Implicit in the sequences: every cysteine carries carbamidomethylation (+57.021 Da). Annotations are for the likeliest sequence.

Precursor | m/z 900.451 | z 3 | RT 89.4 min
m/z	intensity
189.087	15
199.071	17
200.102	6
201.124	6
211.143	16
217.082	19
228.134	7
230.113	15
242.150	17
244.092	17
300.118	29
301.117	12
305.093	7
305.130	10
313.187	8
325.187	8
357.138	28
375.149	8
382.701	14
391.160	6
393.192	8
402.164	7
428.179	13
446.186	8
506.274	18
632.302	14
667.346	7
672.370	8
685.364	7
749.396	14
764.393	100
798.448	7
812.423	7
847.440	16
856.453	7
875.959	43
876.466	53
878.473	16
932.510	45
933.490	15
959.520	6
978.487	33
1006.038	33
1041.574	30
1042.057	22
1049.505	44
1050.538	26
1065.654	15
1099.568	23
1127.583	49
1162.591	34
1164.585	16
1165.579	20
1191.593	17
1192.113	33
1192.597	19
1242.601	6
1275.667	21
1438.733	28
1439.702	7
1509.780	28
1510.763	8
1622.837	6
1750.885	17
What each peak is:
y3 +SMR 393.19
y4 +I 506.27
y6 +KD 749.40
y9 +AND 1049.51
y10 +L 1162.59
y11 +L 1275.67
y12 +Y 1438.73
y13 +A 1509.78
y14 +L 1622.84
y15(2+) +A 847.44
y16 +G 1750.89
y16(2+) 875.96
y17(2+) +I 932.51
y18(2+) +F 1006.04
y19(2+) +A 1041.57
y21(2+) +GD 1127.58
y23(2+) +GA 1191.59
b2 +DT 217.08
b4 +TG 375.15
b5 +A 446.19
b2-H2O 199.07
b3-H2O 300.12
b4-H2O 357.14
b5-H2O 428.18
a2 189.09
internal IS 201.12
internal TGA 230.11
internal IGA 242.15
internal AGD 244.09
internal GALA 313.19
internal GDAF 391.16
y16(2+) iso1 876.47
Candidate peptides:
#1 DTTGAGDAFIGALAYLLANDKDISMR - high, 99%
Mods: none
Chemical formula: C117H187N31O40S
Bond coverage: 18 of 25
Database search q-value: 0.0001
Protein match: Ribokinase (PSYICH_LOCUS8437, A0A9P0CXW5)
Order taken from the database: D1-T2, G6-D7, A18-D20, K21-D22, S24-R26

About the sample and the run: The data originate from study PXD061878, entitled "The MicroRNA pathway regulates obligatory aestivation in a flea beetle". Taxon: Psylliodes chrysocephalus. Enzyme used for proteolysis: trypsin. Data were collected with HCD fragmentation on Q Exactive.